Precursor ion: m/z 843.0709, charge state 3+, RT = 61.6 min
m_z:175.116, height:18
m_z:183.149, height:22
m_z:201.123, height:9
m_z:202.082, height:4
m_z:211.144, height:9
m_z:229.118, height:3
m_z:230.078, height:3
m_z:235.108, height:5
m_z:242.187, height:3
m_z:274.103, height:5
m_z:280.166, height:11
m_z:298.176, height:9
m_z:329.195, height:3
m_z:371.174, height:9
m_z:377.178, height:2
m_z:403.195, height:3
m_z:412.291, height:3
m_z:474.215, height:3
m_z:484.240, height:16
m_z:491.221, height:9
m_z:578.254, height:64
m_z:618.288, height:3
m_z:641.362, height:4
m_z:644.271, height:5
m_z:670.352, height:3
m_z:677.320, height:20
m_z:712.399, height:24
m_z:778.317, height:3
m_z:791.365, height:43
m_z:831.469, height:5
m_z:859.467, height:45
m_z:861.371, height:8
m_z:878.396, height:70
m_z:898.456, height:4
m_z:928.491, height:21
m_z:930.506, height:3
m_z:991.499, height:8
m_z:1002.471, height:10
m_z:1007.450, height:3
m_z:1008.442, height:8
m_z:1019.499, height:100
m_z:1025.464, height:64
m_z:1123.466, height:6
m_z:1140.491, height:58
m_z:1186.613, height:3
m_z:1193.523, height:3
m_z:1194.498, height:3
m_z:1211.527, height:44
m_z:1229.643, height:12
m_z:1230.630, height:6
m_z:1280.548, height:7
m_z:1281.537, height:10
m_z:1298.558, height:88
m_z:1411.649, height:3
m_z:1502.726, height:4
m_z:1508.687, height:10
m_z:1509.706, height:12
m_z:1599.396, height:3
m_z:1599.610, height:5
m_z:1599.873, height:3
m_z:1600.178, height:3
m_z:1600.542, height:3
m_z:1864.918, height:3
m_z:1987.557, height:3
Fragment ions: 1019.499 (b9+), 1298.558 (y12+), 878.396 (y8+), 1025.464 (y9+), 578.254 (y5+), 1140.491 (y10+), 859.467 (b8+), 1211.527 (y11+), 791.365 (y7+), 712.399 (b7+), 183.149 (internal PL-CO), 677.320 (y6+), 484.240 (internal PLSAD), 1229.643 (b11+), 280.166 (internal PLS-H2O), 1002.471 (b9-NH3+), 1508.687 (y14+), 1281.537 (y12-NH3+), 298.176 (internal PLS), 201.123 (internal LS), 211.144 (internal PL), 371.174 (internal C(+57.02)PL), 491.221 (y4+), 861.371 (y8-NH3+), 991.499 (a9+), 1008.442 (y9-NH3+), 1280.548 (y12-H2O+), 1123.466 (y10-NH3+), 831.469 (a8+), 274.103 (internal SAD), 235.108 (internal FS), 1502.726 (b14+), 202.082 (internal SN), 641.362 (b6+), 1411.649 (y13+), 1007.450 (y9-H2O+), 1193.523 (y11-H2O+), 230.078 (internal ND), 412.291 (b4+), 1194.498 (y11-NH3+), 242.187 (b2+), 377.178 (y3+)
Proposed sequence: KLGINDAFC(+57.02)PLSADFSNVSNSDR - 99%
PTMs: carbamidomethylation on C9
Formula: C107H167N31O38S
Calculated mass: 2526.1809 Da
Precursor mass error: +3.9 ppm
Cleavages seen: 17 of 22
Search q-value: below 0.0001
Order not shown by the fragments: K1-L2, G3-I4, N5-D6, S21-R23

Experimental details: The sample was taken from Schistosoma mansoni. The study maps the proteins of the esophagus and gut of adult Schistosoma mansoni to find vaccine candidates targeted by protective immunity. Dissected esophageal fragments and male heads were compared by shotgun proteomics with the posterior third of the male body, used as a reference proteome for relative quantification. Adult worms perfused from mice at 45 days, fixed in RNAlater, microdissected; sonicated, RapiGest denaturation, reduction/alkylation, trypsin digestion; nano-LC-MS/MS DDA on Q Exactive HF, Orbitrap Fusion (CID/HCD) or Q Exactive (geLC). The peptides result from digestion with trypsin.